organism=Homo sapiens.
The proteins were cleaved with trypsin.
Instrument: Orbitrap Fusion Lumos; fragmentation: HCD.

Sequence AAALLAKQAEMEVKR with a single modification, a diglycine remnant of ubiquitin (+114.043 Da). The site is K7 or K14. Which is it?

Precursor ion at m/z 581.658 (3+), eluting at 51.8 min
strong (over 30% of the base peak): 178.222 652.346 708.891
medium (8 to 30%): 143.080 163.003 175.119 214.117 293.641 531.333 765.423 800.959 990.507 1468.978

What is seen for y4 at 531.333 and y8 at 990.507 fits K7 and does not fit K14. It sits on K7: AAALLAK(gg)QAEMEVKR.

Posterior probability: 98%
Peak annotations:
652.346 → y10++
708.891 → y11++
800.959 → y13++
990.507 → y8
765.423 → y12++
214.117 → b3
531.333 → y4
175.119 → y1
143.080 → b2